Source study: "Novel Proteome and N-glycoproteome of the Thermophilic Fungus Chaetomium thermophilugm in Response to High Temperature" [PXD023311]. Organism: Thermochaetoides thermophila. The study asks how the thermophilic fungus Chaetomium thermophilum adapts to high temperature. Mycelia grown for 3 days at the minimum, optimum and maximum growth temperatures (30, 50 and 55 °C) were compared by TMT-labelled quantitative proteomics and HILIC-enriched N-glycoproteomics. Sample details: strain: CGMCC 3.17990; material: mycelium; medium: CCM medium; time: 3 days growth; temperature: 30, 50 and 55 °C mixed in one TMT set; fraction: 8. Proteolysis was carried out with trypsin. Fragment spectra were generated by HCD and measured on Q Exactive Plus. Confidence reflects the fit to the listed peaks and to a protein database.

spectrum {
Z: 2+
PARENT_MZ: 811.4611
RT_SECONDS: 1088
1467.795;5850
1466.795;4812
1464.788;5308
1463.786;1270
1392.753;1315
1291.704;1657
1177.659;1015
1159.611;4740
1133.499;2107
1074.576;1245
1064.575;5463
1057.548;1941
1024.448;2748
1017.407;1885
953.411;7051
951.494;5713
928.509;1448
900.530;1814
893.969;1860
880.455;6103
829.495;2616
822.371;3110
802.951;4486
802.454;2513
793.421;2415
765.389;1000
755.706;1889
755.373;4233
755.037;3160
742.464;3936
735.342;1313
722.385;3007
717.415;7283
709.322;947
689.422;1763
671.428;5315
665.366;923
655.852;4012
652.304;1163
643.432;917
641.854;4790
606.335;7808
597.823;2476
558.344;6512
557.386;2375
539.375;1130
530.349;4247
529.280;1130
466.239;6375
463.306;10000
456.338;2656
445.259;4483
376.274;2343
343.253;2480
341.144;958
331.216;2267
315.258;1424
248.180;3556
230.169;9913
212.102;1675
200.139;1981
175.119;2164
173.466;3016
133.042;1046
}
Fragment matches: 376.274 -> y1 | 463.306 -> y2 | 665.366 -> y4 | 722.385 -> y5 | 793.421 -> y6 | 880.455 -> y7 | 951.494 -> y8 | 1064.575 -> y9 | 1177.659 -> y10 | 1291.704 -> y11 | 331.216 -> b1 | 445.259 -> b2 | 558.344 -> b3 | 671.428 -> b4 | 742.464 -> b5 | 829.495 -> b6 | 900.530 -> b7 | 1159.611 -> b10 | 530.349 -> a3 | 643.432 -> a4 | 802.454 -> precursor-18^2 | 802.951 -> precursor-17^2 | 230.169 -> whole tag
Matches:
1. (tmt)-TNILASAGSDSK(tmt) - high, 99%
Formula: C63[13C]8H122N16[15N]2O24; Monoisotopic mass: 1620.9088 Da; Precursor mass error: -0.7 ppm; Share of listed intensity explained: 44%; Bond coverage: 10 of 11; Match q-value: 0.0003